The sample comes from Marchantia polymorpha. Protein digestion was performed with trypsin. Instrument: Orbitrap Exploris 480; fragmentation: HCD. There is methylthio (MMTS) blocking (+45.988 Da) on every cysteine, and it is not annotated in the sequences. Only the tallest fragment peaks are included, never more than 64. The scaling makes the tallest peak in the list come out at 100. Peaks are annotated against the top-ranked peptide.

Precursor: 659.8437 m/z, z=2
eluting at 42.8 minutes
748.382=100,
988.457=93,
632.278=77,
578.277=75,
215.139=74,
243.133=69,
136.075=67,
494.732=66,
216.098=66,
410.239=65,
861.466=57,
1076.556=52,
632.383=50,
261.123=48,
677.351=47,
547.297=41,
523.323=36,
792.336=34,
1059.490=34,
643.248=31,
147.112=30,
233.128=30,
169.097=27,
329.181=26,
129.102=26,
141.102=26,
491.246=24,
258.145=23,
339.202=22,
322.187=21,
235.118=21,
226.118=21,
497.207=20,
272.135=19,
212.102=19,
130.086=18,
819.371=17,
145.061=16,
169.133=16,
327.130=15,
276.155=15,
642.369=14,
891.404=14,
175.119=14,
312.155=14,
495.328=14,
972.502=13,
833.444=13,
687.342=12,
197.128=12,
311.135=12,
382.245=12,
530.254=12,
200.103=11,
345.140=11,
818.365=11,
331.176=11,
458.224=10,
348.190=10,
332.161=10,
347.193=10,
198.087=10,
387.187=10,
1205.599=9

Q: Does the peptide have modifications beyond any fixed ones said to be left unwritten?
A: No, there is none to report.

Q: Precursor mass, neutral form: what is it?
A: The neutral mass is 1317.673 Da, from (m/z − 1.00728) × 2.

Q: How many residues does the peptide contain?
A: 12 residues in total.

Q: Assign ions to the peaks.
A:
mz,ion
147.112,y(1) +K
276.155,y(2) +E
491.246,y(4) +SQ
578.277,y(5) +S
677.351,y(6) +V
748.382,y(7) +A
861.466,y(8) +L
1076.556,y(10) +SQ
1205.599,y(11) +E
243.133,b(2) +LE
458.224,b(4) +SQ
129.102,y(1)-H2O
130.086,y(1)-NH3
258.145,y(2)-H2O
387.187,y(3)-NH3
972.502,y(9)-NH3
312.155,b(3)-H2O
215.139,a(2)
327.130,int ESQ-H2O
329.181,int SQL
345.140,int ESQ

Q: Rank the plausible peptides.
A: LESQLAVSSQEK
Estimated probability: 99%